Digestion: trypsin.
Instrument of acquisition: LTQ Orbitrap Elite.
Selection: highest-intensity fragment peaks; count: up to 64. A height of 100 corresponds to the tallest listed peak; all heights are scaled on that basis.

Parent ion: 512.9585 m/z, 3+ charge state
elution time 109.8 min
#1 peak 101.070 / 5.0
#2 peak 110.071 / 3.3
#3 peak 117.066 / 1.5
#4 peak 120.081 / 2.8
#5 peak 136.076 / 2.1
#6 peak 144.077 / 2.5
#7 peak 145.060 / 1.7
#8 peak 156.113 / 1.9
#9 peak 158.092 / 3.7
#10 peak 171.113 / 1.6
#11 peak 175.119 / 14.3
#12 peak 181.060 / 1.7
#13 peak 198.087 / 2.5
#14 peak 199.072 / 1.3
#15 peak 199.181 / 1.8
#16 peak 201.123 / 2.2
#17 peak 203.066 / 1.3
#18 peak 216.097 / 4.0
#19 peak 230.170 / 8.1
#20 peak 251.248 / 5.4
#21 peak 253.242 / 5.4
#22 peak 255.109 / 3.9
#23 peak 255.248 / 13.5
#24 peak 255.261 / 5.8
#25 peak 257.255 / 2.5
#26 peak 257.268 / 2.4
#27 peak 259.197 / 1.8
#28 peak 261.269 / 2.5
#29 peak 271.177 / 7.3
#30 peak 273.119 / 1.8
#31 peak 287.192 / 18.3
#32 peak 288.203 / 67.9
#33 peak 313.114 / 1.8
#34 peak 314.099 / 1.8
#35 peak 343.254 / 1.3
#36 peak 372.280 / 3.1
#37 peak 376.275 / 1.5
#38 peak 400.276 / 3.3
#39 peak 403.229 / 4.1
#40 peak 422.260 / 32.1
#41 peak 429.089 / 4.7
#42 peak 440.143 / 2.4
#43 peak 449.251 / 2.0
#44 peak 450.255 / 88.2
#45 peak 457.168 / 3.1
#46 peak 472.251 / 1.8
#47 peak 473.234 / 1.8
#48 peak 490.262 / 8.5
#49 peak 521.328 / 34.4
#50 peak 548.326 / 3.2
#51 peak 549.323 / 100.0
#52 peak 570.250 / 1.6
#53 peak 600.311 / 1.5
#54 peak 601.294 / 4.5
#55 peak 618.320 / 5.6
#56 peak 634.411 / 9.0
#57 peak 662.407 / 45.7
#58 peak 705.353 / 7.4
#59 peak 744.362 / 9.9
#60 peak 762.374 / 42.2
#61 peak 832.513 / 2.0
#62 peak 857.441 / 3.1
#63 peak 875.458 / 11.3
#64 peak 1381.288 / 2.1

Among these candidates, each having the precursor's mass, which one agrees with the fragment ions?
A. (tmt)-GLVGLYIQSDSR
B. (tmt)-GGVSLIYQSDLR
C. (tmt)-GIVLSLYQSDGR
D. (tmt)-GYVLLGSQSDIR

Selected: D, (tmt)-GYVLLGSQSDIR. The b and y ions that match come to 5 for A, 6 for B, 3 for C and 13 for D.

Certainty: 0.99
Fragment matches: 549.323 is b3+ | 450.255 is b2+ | 288.203 is y2+ | 662.407 is b4+ | 762.374 is y7+ | 521.328 is a3+ | 422.260 is a2+ | 287.192 is b1+ | 175.119 is y1+ | 875.458 is y8+ | 744.362 is y7-H2O+ | 634.411 is a4+ | 490.262 is y4+ | 230.170 is whole tag | 705.353 is y6+ | 271.177 is y2-NH3+ | 618.320 is y5+ | 101.070 is immonium Q | 601.294 is y5-NH3+ | 403.229 is y3+ | 216.097 is internal-SQ | 255.109 is internal-GSQ-H2O | 158.092 is y1-NH3+ | 857.441 is y8-H2O+ | 198.087 is internal-SQ-H2O | 136.076 is immonium Y | 832.513 is b6+ | 473.234 is y4-NH3+ | 472.251 is y4-H2O+ | 259.197 is a1+ | 273.119 is internal-GSQ | 145.060 is internal-GS | 171.113 is internal-LG | 117.066 is internal-GS-CO | 600.311 is y5-H2O+ | 203.066 is internal-SD